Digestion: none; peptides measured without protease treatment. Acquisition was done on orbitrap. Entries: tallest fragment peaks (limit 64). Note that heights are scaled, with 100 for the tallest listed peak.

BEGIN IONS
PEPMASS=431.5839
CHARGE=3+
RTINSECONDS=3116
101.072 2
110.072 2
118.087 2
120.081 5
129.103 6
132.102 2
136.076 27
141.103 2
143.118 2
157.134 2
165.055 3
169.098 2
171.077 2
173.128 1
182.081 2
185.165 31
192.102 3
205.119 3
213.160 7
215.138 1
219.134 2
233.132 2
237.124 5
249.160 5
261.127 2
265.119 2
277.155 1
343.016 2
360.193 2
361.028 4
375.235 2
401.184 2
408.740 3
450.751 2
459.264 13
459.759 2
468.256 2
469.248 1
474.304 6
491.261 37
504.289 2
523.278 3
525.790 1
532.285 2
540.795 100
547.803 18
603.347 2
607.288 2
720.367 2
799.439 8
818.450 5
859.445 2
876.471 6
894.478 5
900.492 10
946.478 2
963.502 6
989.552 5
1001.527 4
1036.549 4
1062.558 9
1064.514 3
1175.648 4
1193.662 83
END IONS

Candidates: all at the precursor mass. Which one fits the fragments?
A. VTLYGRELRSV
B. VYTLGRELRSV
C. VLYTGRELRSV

C: VLYTGRELRSV.

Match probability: 0.99
Peaks accounted for:
y1: 118.087
immonium Y: 136.076
a2: 185.165
y2: 205.119
b2: 213.160
internal YT-CO: 237.124
internal LY-CO: 249.160
internal YT: 265.119
internal LY: 277.155
y7(2+): 408.740
y8-NH3(2+): 450.751
y8(2+): 459.264
y4: 474.304
y9-NH3(2+): 532.285
y9(2+): 540.795
y5: 603.347
y7-NH3: 799.439
y8-NH3: 900.492
b10: 1175.648
y10: 1193.662